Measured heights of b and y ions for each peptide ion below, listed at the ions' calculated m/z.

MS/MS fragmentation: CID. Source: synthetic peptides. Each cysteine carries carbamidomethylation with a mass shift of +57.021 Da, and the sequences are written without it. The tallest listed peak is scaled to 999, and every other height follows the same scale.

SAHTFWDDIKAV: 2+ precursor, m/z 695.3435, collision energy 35
296.135; 60 b3
317.218; 140 y3
397.183; 90 b4
430.302; 260 y4
480.696; 20 b8²⁺
537.238; 20 b9²⁺
544.251; 120 b5
545.329; 140 y5
601.285; 190 b10²⁺
616.309; 769 y10²⁺
636.804; 859 b11²⁺
651.828; 50 y11²⁺
660.356; 100 y6
730.331; 120 b6
845.358; 160 b7
846.436; 250 y7
960.385; 519 b8
993.504; 180 y8
1073.469; 999 b9
1094.552; 210 y9
1201.564; 100 b10

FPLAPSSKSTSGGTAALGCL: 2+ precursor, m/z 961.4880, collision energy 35
292.133; 97 y2
349.154; 75 y3
358.213; 32 b3
429.250; 311 b4
462.238; 150 y4
508.774; 54 b10²⁺
526.302; 54 b5
533.275; 161 y5
552.290; 11 b11²⁺
580.801; 32 b12²⁺
604.312; 150 y6
609.312; 11 b13²⁺
611.808; 43 y13²⁺
613.334; 54 b6
659.836; 43 b14²⁺
695.354; 21 b15²⁺
698.840; 129 y15²⁺
700.366; 75 b7
705.360; 75 y7
730.873; 344 b16²⁺
747.367; 537 y16²⁺
762.381; 11 y8
782.885; 419 y17²⁺
787.415; 118 b17²⁺
815.925; 75 b18²⁺
819.403; 129 y9
828.461; 322 b8
839.427; 54 y18²⁺
887.954; 344 y19²⁺
895.941; 387 b19²⁺
906.435; 215 y10
915.493; 483 b9
1007.483; 129 y11
1016.541; 97 b10
1094.515; 161 y12
1103.573; 183 b11
1160.595; 54 b12
1217.616; 75 b13
1222.610; 140 y13
1309.642; 97 y14
1318.664; 226 b14
1389.701; 333 b15
1396.674; 32 y15
1460.738; 354 b16
1493.726; 999 y16
1564.764; 161 y17
1573.822; 161 b17
1630.844; 129 b18
1677.848; 64 y18

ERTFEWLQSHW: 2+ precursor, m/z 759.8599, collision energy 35
286.151; 30 b2
335.669; 30 y5²⁺
342.156; 240 y2
387.199; 20 b3
428.709; 20 y6²⁺
429.188; 250 y3
481.740; 20 b7²⁺
493.230; 30 y7²⁺
534.267; 90 b4
545.769; 30 b8²⁺
557.247; 120 y4
566.764; 40 y8²⁺
589.285; 60 b9²⁺
617.288; 50 y9²⁺
657.815; 879 b10²⁺
663.310; 529 b5
670.331; 230 y5
695.339; 370 y10²⁺
849.389; 350 b6
856.410; 370 y6
962.473; 609 b7
985.453; 80 y7
1090.532; 999 b8
1132.521; 60 y8
1177.564; 679 b9
1233.569; 90 y9
1314.623; 160 b10

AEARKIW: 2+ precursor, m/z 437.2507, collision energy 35
201.087; 80 b2
205.097; 300 y1
214.616; 10 b4²⁺
272.124; 20 b3
318.181; 110 y2
335.206; 240 b6²⁺
337.211; 999 y5²⁺
401.732; 110 y6²⁺
428.225; 559 b4
446.276; 20 y3
556.320; 260 b5
602.377; 30 y4
669.404; 569 b6
673.414; 140 y5
802.457; 20 y6

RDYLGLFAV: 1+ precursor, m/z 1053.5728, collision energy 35
435.199; 120 b3
449.276; 80 y4
506.297; 20 y5
548.283; 160 b4
605.304; 240 b5
718.388; 170 b6
782.445; 50 y7
865.457; 370 b7
897.472; 10 y8
936.494; 999 b8

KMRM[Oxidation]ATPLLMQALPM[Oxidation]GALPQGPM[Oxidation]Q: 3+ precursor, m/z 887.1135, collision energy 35
391.165; 40 y3
448.186; 90 y4
473.254; 20 b8²⁺
529.796; 50 b9²⁺
563.279; 10 b4
595.316; 70 b10²⁺
659.346; 50 b11²⁺
673.297; 490 y6
694.864; 60 b12²⁺
735.364; 40 b6
751.406; 529 b13²⁺
786.381; 90 y7
799.933; 30 b14²⁺
832.417; 40 b7
857.419; 40 y8
873.450; 30 b15²⁺
901.961; 20 b16²⁺
914.440; 20 y9
937.480; 130 b17²⁺
945.501; 30 b8
994.022; 999 b18²⁺
1042.548; 40 b19²⁺
1058.585; 10 b9
1106.577; 470 b20²⁺
1135.088; 300 b21²⁺
1158.528; 240 y11
1183.614; 20 b22²⁺
1200.599; 10 y22²⁺
1257.132; 250 b23²⁺
1266.119; 20 y23²⁺
1271.612; 30 y12
1342.649; 10 y13
1470.708; 20 y14
1601.748; 20 y15